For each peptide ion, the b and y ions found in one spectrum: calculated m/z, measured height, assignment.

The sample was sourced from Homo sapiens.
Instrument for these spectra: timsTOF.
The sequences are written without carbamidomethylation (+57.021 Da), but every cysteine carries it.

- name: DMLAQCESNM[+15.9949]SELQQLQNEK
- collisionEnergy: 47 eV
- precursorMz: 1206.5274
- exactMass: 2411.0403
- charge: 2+
m/z, INTENSITY, Ion
390.198, 34, y3
518.257, 90, y4
631.341, 82, y5
887.458, 39, y7
1000.542, 62, y8
1049.403, 100, b9
1129.585, 88, y9

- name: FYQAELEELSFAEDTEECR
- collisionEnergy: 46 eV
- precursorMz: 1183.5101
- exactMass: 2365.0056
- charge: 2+
m/z, INTENSITY, Ion
335.150, 59, y2
439.198, 34, b3
510.235, 56, b4
593.235, 21, y4
639.277, 52, b5
694.282, 24, y5
752.361, 59, b6
809.309, 56, y6
881.404, 84, b7
938.352, 77, y7
1009.389, 40, y8
1010.447, 57, b8
1123.531, 56, b9
1156.458, 100, y9
1210.563, 51, b10
1243.490, 66, y10
1356.574, 30, y11
1428.668, 37, b12
1557.711, 40, b13
1614.659, 59, y13

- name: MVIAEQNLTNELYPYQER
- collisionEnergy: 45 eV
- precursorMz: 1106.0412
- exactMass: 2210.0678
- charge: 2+
m/z, INTENSITY, Ion
304.162, 42, y2
344.200, 27, b3
415.237, 33, b4
432.220, 43, y3
544.280, 28, b5
595.283, 40, y4
672.339, 26, b6
692.336, 100, y5
786.381, 14, b7
855.400, 60, y6
899.466, 27, b8
968.484, 81, y7
1000.513, 31, b9
1097.526, 23, y8
1211.569, 19, y9
1243.599, 39, b11
1312.617, 17, y10
1356.683, 29, b12
1425.701, 13, y11
1519.746, 12, b13
1667.802, 14, y13

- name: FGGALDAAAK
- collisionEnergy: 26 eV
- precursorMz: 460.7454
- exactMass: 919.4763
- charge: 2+
m/z, INTENSITY, Ion
218.150, 9, y2
262.119, 13, b3
289.187, 14, y3
333.156, 13, b4
360.224, 12, y4
446.240, 23, b5
475.251, 10, y5
561.267, 7, b6
588.335, 24, y6
632.304, 12, b7
659.372, 18, y7
716.394, 36, y8
773.415, 100, y9
774.378, 12, b9

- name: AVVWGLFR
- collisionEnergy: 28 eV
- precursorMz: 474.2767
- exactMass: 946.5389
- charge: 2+
m/z, INTENSITY, Ion
322.187, 12, y2
435.271, 11, y3
456.261, 24, b4
492.293, 37, y4
513.282, 16, b5
678.372, 100, y5
777.441, 40, y6
876.509, 11, y7

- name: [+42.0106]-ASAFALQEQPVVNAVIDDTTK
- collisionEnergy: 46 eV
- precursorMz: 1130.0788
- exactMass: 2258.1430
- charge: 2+
m/z, INTENSITY, Ion
419.193, 89, b4
464.235, 56, y4
490.230, 80, b5
579.262, 91, y5
603.314, 48, b6
692.346, 36, y6
731.372, 38, b7
791.415, 60, y7
860.415, 100, b8
862.452, 44, y8
976.495, 36, y9
988.473, 62, b9
1085.526, 28, b10
1184.595, 27, b11
1271.684, 38, y12
1283.663, 50, b12
1399.743, 58, y13
1528.785, 25, y14
1656.844, 21, y15

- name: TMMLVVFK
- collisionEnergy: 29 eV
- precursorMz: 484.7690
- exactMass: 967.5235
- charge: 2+
m/z, INTENSITY, Ion
233.095, 44, b2
294.181, 40, y2
393.250, 100, y3
492.318, 21, y4
605.402, 40, y5
736.443, 61, y6
867.483, 36, y7

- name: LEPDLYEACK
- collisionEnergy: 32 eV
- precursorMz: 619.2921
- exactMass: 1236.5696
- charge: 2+
m/z, INTENSITY, Ion
243.134, 56, b2
378.181, 56, y3
455.214, 66, b4
507.223, 42, y4
670.286, 79, y5
783.371, 100, y6
860.404, 42, b7
898.398, 55, y7
995.450, 47, y8
1091.471, 26, b9
1124.493, 25, y9

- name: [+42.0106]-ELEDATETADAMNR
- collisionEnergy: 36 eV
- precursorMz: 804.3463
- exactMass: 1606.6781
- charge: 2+
m/z, INTENSITY, Ion
285.145, 53, b2
289.162, 33, y2
414.187, 33, b3
420.202, 76, y3
491.239, 59, y4
529.214, 28, b4
600.251, 100, b5
606.266, 67, y5
677.304, 85, y6
701.299, 32, b6
778.351, 38, y7
830.341, 51, b7
907.394, 26, y8
931.389, 44, b8
1008.441, 26, y9
1079.479, 25, y10
1188.490, 24, b11
1194.505, 54, y11
1323.548, 46, y12
1436.632, 36, y13

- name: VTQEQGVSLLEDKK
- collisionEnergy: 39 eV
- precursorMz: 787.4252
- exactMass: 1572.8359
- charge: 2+
m/z, INTENSITY, Ion
275.208, 33, y2
329.182, 65, b3
390.235, 27, y3
458.225, 59, b4
519.277, 45, y4
586.283, 47, b5
632.361, 41, y5
643.305, 31, b6
742.373, 17, b7
745.445, 20, y6
832.477, 100, y7
931.546, 21, y8
942.489, 29, b9
988.567, 26, y9
1055.573, 17, b10
1116.626, 29, y10
1245.668, 39, y11
1299.643, 25, b12
1373.727, 41, y12